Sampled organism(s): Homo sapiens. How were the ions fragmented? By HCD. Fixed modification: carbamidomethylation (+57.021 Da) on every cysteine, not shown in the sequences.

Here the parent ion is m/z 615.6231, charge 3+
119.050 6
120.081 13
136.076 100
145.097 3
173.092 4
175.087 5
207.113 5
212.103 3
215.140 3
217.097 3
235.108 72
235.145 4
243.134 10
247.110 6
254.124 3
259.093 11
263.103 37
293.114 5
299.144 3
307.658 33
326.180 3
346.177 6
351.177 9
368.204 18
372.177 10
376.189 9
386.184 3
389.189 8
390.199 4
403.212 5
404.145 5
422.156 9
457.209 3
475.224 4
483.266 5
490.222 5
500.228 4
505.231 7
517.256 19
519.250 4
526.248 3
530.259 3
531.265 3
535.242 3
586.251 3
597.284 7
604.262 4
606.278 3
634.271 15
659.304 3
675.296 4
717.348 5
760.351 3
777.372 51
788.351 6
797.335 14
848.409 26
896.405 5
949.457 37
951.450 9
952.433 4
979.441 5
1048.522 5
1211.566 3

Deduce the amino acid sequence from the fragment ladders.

Precursor neutral mass is 1843.847 Da (m/z 615.6231, charge state 3+).

y series, read from the C-terminus, beginning at water plus a proton (19.018):
y2 247.110: +228.092 = a gap consistent with D + L/I, or E + V, or M + P, or N + N
y3 403.212: +156.102 = R
y4 517.256: +114.044 = N
y6 777.372: +260.116 = a gap consistent with L/I + M(+15.99), or P + Y
y7 848.409: +71.037 = A
y8 949.457: +101.048 = T
y9 1048.522: +99.065 = V
Spacing between the final y ion and MH+: 796.33 = a stretch of undetermined residues

b ions in order from the N-terminus, measured from a proton (1.007):
b2 263.103: +262.096 = a gap consistent with D + F, or M + M
b3 376.189: +113.086 = L/I
b4 505.231: +129.042 = E
b5 634.271: +129.040 = E
b6 797.335: +163.064 = Y
b7 896.405: +99.070 = V

These singly charged ions give only part of the sequence: (262.096 Da)LEEYVTA(260.116 Da)NR(228.092 Da). I and L are not distinguished.

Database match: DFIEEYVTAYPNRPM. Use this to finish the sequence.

Gap 262.096 -> DF (262.095)
Gap 260.116 -> YP (260.116)
Gap 228.092 -> PM (228.093)
Its calculated mass is 1843.845 Da, and the precursor gives 1843.847.

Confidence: firm
Assignments: {"120.081": "imm F", "136.076": "imm Y", "145.097": "internal TA-CO", "173.092": "internal TA", "212.103": "internal PN", "215.140": "internal IE-CO", "235.108": "a2", "243.134": "internal IE", "247.110": "y2", "259.093": "internal EE", "263.103": "b2", "293.114": "internal EY", "299.144": "y5-NH3^2+", "307.658": "y5^2+", "368.204": "internal PNR", "372.177": "internal IEE", "376.189": "b3", "386.184": "y3-NH3", "389.189": "y6^2+", "403.212": "y3", "404.145": "internal EEY-H2O", "422.156": "internal EEY", "500.228": "y4-NH3", "505.231": "b4", "517.256": "y4", "531.265": "internal YPNR", "535.242": "internal IEEY", "597.284": "y5-NH3", "606.278": "a5", "634.271": "b5", "760.351": "y6-NH3", "777.372": "y6", "797.335": "b6", "848.409": "y7", "896.405": "b7", "949.457": "y8", "979.441": "b8-H2O", "1048.522": "y9"}